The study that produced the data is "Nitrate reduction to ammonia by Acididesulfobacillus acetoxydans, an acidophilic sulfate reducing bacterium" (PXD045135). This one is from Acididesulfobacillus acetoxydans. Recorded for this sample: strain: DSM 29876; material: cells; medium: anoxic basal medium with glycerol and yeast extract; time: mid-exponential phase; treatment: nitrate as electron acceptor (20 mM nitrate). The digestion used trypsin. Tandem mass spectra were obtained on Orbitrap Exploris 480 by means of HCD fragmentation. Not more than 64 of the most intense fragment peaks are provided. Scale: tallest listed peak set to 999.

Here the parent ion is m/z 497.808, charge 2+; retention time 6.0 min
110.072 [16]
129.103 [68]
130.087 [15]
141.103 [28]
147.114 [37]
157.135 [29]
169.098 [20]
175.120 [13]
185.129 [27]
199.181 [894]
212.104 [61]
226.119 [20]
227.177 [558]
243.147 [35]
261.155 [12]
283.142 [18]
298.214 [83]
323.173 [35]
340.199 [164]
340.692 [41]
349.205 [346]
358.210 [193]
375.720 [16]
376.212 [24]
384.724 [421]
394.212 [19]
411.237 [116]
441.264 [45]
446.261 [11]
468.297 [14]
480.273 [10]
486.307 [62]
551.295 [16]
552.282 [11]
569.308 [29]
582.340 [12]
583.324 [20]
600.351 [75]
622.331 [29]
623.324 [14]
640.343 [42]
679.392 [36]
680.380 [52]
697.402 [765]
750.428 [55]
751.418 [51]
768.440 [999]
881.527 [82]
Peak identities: 147.114 y(1) | 261.155 y(2) | 358.210 y(3) | 486.307 y(4) | 600.351 y(5) | 697.402 y(6) | 349.205 y(6)++ | 768.440 y(7) | 384.724 y(7)++ | 881.527 y(8) | 441.264 y(8)++ | 227.177 b(2) | 298.214 b(3) | 129.103 y(1)-H2O | 130.087 y(1)-NH3 | 243.147 y(2)-H2O | 340.199 y(3)-H2O | 468.297 y(4)-H2O | 583.324 y(5)-NH3 | 680.380 y(6)-NH3 | 340.692 y(6)-NH3++ | 751.418 y(7)-NH3 | 376.212 y(7)-NH3++ | 199.181 a(2) | 141.103 internal AP-CO | 157.135 internal IA-CO | 169.098 internal AP | 185.129 internal IA | 212.104 internal PN | 283.142 internal APN | 411.237 internal APNK | 551.295 internal PNKPN
Best match: LIAPNKPNK
Confidence: confident
Other contenders: none close
Elemental formula: C45H79N13O12
Monoisotopic mass: 993.5971 Da
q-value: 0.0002
Residues the ladder does not order: none